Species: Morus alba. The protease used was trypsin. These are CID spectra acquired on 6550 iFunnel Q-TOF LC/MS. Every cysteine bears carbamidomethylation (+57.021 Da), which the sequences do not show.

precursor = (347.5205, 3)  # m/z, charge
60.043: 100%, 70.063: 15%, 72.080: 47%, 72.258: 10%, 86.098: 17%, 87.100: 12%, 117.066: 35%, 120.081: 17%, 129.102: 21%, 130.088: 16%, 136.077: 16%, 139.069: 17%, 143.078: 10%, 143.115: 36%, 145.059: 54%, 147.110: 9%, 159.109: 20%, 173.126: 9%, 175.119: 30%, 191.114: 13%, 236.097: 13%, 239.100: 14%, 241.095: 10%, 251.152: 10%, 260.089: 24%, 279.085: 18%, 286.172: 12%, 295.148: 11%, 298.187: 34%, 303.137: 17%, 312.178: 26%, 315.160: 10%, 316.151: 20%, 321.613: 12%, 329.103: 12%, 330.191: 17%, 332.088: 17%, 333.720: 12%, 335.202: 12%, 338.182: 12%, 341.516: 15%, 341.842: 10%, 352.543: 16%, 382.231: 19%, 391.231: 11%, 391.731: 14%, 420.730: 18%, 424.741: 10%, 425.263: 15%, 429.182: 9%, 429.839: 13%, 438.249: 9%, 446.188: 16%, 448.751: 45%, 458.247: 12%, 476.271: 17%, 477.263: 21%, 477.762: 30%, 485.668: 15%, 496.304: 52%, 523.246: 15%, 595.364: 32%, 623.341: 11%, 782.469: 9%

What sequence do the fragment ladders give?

Neutral mass 1039.540 Da (precursor m/z 347.5205, 3+).

y series from the C-terminal end, starting value H2O + H+ (19.018):
y1 175.119: +156.101 = R
y2 312.178: +137.059 = H
y3 425.263: +113.085 = L/I
y4 496.304: +71.041 = A
y5 595.364: +99.060 = V
MH+ - last y ion: 445.18 = a stretch that the mass alone does not identify

b-ion ladder, read starting at the N-terminus, from a single proton (1.007):
b2 145.059: +144.052 = possibly G + S
b3 260.089: +115.030 = D
b ion 446.188: +186.099 = possibly W, or S + V

Combined: [144.052]D[186.099]VALHR. These steps give only the mass of each gap. Each L may be isoleucine.

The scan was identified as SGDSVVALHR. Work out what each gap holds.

144.052 Da is SG, whose residues add up to 144.053.
186.099 Da is SV, whose residues add up to 186.100.
Whole peptide: calculated 1039.541 Da, measured 1039.540.

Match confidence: 99%
Peak labels:
a1 60.043
immonium V 72.080
immonium L/I 86.098
a2 117.066
b2 145.059
y1 175.119
LH internal 251.152
b3 260.089
y2-NH3 295.148
y5²⁺ 298.187
y2 312.178
b4-H2O 329.103
precursor-H2O³⁺ 341.516
precursor-NH3³⁺ 341.842
y7-H2O²⁺ 382.231
y7²⁺ 391.231
y3 425.263
b5 446.188
y8²⁺ 448.751
y9²⁺ 477.263
y4 496.304
y5 595.364